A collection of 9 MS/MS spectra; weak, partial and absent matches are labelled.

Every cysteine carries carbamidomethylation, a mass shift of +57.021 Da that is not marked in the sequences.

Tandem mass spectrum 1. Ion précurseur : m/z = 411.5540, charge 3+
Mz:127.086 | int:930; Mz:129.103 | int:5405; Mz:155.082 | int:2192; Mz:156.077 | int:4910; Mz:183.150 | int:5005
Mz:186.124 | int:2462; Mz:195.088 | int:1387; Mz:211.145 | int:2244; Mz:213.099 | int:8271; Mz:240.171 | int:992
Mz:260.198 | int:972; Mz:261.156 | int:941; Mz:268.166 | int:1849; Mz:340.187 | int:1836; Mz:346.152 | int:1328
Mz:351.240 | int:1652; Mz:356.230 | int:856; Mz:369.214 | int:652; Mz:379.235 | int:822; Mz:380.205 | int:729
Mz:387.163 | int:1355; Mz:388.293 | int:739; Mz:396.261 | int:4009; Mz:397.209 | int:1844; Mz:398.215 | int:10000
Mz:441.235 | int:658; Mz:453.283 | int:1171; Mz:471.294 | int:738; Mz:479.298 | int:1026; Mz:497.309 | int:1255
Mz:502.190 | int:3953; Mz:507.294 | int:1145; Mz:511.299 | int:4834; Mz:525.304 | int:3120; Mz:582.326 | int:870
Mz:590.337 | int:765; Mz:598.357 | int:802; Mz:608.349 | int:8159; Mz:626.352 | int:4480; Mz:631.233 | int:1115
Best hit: RDDDETIKKL
Conf.: probable, 90%
Monoisotopic mass: 1231.6408 Da
Residues whose order the peaks leave open: R1-D3, T6-I7, K9-L10
Explained peaks:
| m/z | ion |
|---|---|
| 260.20 | y2 |
| 387.16 | b3 |
| 388.29 | y3 |
| 502.19 | b4 |
| 631.23 | b5 |

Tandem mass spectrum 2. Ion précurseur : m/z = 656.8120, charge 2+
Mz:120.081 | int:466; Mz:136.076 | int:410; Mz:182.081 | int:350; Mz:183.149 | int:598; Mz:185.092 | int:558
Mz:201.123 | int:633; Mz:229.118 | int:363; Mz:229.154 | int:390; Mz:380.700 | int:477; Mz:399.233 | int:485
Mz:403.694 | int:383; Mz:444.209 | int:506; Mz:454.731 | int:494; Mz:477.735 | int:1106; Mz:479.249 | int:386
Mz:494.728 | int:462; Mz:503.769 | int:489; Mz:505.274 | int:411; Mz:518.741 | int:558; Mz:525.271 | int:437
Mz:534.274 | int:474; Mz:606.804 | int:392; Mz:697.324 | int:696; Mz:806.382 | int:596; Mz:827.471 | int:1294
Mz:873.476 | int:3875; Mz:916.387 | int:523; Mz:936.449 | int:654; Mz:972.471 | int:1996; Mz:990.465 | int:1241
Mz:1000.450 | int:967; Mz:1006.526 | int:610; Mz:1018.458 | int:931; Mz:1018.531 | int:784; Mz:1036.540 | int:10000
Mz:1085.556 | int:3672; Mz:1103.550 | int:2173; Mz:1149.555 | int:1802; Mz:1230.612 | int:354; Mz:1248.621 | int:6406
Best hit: unidentified

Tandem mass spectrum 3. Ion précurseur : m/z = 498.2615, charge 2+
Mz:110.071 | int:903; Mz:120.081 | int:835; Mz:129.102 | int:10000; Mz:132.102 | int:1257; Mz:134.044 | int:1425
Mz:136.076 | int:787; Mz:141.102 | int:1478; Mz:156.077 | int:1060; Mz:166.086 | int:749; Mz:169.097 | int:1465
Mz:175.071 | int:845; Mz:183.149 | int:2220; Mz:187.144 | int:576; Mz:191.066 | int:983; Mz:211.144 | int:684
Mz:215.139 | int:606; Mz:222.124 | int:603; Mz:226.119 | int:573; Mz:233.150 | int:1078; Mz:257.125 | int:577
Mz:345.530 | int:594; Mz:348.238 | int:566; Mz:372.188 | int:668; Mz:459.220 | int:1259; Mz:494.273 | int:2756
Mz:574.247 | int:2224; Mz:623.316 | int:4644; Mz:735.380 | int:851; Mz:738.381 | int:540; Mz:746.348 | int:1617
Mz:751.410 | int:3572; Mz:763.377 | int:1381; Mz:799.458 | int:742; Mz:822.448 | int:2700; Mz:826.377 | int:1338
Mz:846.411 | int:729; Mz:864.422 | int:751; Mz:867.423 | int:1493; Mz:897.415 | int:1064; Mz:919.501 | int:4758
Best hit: KERYGETL
Conf.: probable, 85%
Monoisotopic mass: 994.5084 Da
Residues whose order the peaks leave open: R3-E6
Explained peaks:
| m/z | ion |
|---|---|
| 132.10 | y1 |
| 136.08 | imm. Y |
| 215.14 | y2-18 |
| 233.15 | y2 |
| 735.38 | a6 |
| 738.38 | y6 |
| 746.35 | b6-17 |
| 763.38 | b6 |
| 846.41 | b7-18 |
| 864.42 | b7 |
| 867.42 | y7 |

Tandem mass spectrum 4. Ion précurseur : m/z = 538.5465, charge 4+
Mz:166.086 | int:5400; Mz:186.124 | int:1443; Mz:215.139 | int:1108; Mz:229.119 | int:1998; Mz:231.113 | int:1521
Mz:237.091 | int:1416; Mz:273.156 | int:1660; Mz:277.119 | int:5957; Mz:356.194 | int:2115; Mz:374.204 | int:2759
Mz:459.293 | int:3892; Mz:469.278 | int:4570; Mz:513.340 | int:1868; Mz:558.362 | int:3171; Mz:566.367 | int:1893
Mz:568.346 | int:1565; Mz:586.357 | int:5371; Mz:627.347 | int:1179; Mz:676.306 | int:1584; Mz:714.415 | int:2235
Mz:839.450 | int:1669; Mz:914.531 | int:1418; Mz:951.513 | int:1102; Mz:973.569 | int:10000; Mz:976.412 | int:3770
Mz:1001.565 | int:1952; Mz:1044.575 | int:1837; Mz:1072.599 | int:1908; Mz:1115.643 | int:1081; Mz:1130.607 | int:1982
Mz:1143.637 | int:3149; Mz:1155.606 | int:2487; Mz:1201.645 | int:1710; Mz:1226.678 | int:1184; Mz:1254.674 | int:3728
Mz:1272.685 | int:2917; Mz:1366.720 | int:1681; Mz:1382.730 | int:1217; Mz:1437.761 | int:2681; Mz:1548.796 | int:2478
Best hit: SGKTIVQAASEKKDKSVVEF
Conf.: probable, 90%
Monoisotopic mass: 2150.1583 Da
Residues whose order the peaks leave open: S1-K3, I5-V6, A9-K12, K13-E19
Explained peaks:
| m/z | ion |
|---|---|
| 166.09 | y1 |
| 186.12 | int(GK) |
| 215.14 | int(TI) |
| 229.12 | int(VE) |
| 273.16 | b3 |
| 277.12 | y2-18 |
| 356.19 | b4-18 |
| 374.20 | b4 |
| 469.28 | b5-18 |
| 558.36 | a6 |
| 568.35 | b6-18 |
| 586.36 | b6 |
| 714.42 | b7 |
| 951.51 | y8 |
| 1366.72 | y12 |
| 1437.76 | y13 |
| 1548.80 | y14-17 |

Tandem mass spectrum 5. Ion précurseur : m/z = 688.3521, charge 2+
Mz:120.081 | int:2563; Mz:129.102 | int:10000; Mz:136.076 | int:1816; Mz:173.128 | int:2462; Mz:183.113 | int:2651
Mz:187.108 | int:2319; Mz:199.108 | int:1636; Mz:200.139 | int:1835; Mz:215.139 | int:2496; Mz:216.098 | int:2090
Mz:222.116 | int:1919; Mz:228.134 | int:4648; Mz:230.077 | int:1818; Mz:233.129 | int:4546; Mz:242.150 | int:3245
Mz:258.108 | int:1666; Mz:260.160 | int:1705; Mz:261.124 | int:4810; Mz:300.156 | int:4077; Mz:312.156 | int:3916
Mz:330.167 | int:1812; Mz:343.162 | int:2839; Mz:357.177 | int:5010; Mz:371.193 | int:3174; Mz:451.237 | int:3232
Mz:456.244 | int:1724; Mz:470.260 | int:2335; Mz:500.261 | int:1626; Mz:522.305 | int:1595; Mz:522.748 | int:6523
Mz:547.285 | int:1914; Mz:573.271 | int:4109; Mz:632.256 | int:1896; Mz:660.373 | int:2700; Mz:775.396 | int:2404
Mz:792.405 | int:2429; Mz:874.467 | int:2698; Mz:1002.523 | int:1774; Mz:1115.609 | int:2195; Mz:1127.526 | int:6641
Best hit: no reliable match

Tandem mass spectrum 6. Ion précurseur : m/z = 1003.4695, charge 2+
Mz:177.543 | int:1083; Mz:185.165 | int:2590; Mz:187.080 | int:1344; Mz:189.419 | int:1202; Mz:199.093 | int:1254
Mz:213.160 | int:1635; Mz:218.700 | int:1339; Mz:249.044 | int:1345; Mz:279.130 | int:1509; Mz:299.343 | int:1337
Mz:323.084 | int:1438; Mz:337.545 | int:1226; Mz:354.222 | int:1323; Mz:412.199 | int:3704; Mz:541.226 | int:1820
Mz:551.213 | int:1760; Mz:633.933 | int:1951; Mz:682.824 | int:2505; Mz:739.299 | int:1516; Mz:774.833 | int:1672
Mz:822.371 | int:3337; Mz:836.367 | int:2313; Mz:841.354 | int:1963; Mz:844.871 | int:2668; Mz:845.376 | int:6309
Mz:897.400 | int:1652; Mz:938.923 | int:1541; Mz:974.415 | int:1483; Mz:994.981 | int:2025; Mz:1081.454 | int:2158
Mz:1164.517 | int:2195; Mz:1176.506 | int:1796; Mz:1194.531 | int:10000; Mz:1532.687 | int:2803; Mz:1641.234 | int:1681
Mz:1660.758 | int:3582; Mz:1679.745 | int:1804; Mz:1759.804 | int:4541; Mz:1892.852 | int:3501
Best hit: no reliable match

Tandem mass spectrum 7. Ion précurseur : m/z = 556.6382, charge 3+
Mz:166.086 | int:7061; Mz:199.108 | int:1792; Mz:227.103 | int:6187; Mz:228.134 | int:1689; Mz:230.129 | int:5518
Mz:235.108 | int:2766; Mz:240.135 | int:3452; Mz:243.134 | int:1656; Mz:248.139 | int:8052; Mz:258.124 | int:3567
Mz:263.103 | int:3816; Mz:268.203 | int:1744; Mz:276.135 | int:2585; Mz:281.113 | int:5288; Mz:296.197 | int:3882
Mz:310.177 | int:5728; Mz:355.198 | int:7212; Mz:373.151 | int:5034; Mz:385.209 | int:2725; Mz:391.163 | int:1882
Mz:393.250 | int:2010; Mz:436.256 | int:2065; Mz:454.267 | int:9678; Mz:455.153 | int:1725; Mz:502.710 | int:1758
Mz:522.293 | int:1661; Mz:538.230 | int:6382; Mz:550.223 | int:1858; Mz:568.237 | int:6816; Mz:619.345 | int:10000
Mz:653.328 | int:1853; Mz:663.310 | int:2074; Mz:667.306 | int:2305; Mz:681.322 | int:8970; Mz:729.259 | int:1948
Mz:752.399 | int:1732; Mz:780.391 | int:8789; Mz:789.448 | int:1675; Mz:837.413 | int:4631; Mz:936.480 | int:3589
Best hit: ISHDDLVVGLPEKVF
Conf.: secure, 99%
Monoisotopic mass: 1666.8930 Da
Residues whose order the peaks leave open: I1-D5, K13-V14
Explained peaks:
| m/z | ion |
|---|---|
| 166.09 | y1 |
| 310.18 | y5^2 |
| 355.20 | int(PEK) |
| 393.25 | y3 |
| 454.27 | int(PEKV) |
| 455.15 | int(SHDD) |
| 522.29 | y4 |
| 550.22 | b5-18 |
| 568.24 | b5 |
| 619.35 | y5 |
| 653.33 | a6 |
| 663.31 | b6-18 |
| 681.32 | b6 |
| 752.40 | a7 |
| 780.39 | b7 |
| 789.45 | y7 |
| 936.48 | b9 |

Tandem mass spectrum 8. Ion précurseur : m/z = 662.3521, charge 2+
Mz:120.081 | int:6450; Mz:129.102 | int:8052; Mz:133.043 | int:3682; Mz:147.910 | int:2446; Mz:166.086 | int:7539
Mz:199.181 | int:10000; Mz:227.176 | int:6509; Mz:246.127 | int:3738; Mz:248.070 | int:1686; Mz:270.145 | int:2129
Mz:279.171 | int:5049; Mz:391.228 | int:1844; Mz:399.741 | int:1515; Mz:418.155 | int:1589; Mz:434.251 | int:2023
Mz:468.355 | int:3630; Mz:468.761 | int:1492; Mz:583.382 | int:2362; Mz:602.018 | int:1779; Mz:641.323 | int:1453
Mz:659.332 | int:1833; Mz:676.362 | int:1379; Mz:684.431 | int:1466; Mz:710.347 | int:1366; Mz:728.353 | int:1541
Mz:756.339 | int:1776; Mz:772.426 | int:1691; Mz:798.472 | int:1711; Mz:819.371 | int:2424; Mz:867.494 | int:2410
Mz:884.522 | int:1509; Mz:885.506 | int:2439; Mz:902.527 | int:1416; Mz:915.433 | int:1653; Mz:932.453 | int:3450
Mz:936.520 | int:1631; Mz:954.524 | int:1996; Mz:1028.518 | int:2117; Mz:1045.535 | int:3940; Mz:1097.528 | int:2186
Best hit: ILKIDTNSCLF
Conf.: secure, 99%
Monoisotopic mass: 1322.6904 Da
Residues whose order the peaks leave open: K3-I4
Explained peaks:
| m/z | ion |
|---|---|
| 120.08 | imm. F |
| 133.04 | imm. C(cam) |
| 166.09 | y1 |
| 199.18 | a2 |
| 227.18 | b2 |
| 248.07 | int(SC) |
| 279.17 | y2 |
| 391.23 | b7-17^2 |
| 399.74 | b7^2 |
| 418.16 | int(DTNS) |
| 434.25 | b8-18^2 |
| 468.36 | b4 |
| 583.38 | b5 |
| 684.43 | b6 |
| 798.47 | b7 |
| 867.49 | b8-18 |
| 885.51 | b8 |
| 1028.52 | b9-17 |
| 1045.54 | b9 |
| 1097.53 | y9 |

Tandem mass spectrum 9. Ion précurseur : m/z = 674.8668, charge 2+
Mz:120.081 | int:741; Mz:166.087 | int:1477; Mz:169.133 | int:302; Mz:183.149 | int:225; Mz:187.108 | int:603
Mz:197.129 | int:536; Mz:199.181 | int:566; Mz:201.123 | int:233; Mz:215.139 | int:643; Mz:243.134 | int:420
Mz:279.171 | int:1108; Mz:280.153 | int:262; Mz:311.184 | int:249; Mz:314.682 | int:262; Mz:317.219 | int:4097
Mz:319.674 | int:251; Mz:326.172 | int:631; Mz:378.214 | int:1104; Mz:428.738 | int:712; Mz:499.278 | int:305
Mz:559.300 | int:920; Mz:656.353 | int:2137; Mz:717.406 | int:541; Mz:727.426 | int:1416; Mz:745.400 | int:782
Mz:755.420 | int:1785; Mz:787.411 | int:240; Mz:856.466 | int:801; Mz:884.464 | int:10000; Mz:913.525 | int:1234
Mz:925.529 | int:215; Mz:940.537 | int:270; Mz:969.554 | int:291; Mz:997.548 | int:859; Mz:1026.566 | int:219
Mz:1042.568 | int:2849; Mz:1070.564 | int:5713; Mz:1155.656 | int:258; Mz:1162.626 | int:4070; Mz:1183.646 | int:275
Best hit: SVPGRTFPVEIF
Conf.: probable, 90%
Monoisotopic mass: 1347.7187 Da
Residues whose order the peaks leave open: S1-V2, P3-F7, P8-E10
Explained peaks:
| m/z | ion |
|---|---|
| 120.08 | imm. F |
| 166.09 | y1 |
| 187.11 | b2 |
| 279.17 | y2 |
| 311.18 | int(PGR) |
| 326.17 | int(PVE) |
| 559.30 | int(PGRTF) |
| 656.35 | int(PGRTFP) |
| 717.41 | a7 |
| 745.40 | b7 |
| 1042.57 | a10 |
| 1070.56 | b10 |
| 1155.66 | a11 |
| 1162.63 | y10 |
| 1183.65 | b11 |

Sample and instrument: This one is from Caenorhabditis elegans. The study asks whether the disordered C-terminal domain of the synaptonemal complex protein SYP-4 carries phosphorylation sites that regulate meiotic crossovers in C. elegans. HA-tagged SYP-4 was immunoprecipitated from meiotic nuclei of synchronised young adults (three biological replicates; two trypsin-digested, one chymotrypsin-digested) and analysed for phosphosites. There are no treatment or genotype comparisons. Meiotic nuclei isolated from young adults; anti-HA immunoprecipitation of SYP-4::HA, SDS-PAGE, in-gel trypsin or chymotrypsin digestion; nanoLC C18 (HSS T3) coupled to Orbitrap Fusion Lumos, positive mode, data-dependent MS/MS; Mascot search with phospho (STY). The proteins underwent chymotrypsin digestion.